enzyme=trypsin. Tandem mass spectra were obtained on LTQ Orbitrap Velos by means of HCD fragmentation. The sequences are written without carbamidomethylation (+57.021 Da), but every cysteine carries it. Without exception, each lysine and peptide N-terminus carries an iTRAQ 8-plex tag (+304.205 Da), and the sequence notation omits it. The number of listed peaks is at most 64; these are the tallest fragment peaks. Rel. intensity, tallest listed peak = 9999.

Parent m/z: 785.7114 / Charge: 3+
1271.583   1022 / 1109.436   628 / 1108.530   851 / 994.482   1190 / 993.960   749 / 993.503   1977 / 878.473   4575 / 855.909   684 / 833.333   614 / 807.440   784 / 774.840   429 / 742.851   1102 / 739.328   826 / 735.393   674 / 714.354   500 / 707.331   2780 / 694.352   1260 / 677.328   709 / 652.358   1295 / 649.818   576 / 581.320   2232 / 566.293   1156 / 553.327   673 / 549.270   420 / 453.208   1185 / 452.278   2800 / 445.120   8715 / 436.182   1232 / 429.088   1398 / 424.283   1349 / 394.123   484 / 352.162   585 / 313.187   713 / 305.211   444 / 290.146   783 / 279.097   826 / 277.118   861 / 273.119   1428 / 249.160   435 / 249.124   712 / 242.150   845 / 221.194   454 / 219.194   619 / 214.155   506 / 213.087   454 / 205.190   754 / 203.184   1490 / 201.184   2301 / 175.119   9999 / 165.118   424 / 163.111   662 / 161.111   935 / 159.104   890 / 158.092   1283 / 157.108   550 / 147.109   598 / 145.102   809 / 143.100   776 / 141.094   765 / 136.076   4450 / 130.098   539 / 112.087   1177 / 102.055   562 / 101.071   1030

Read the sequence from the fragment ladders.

For precursor m/z 785.7114 and charge 3+: neutral mass 2354.112 Da.

y series, read from the C-terminus, starting from water plus a proton (19.018):
y1 175.119: +156.101 = R
y2 290.146: +115.027 = D
y3 453.208: +163.062 = Y
y4 566.293: +113.085 = L/I
y5 694.352: +128.059 = Q
y6 807.440: +113.088 = L/I
y7 878.473: +71.033 = A
y8 993.503: +115.030 = D
y9 1108.530: +115.027 = D
y10 1271.583: +163.053 = Y
Whole peptide (MH+) minus the last y ion: 1083.54 = residues not identified by this step

For the b series, read from the N-terminus and start from a proton (1.007):
b1 452.278: +451.271 = F with the terminal +304.21
b2 581.320: +129.042 = E
b3 652.358: +71.038 = A

The complement of y 1271.583 lies 432.19 from b 652.358: residues not identified by this step

Putting the steps together: FEA{432.19}YDDALQLYDR. This is not a full sequence. L is written for L/I.

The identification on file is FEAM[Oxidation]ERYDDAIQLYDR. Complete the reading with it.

432.19 = M[Oxidation]ER (calculated 432.179)
The whole peptide comes to 2354.116 Da, against 2354.112 measured.

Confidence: 99%
Matched peaks: 175.119 y1, 878.473 y7, 136.076 imm Y, 452.278 b1, 581.320 b2, 993.503 y8, 273.119 y2-NH3, 424.283 a1, 652.358 b3, 158.092 y1-NH3, 694.352 y5, 436.182 y3-NH3, 453.208 y3, 112.087 imm R-NH3, 566.293 y4, 101.071 imm Q, 1271.583 y10, 1108.530 y9, 242.150 int IQ, 279.097 int YD, 739.328 b9^2, 807.440 y6, 290.146 y2, 313.187 int AIQ, 677.328 y5-NH3, 735.393 b4-CH4SO, 553.327 a2, 102.055 imm E, 157.108 y1-H2O, 214.155 int IQ-CO, 714.354 y11^2, 394.123 int YDD, 305.211 intact tag, 774.840 b10^2, 549.270 y4-NH3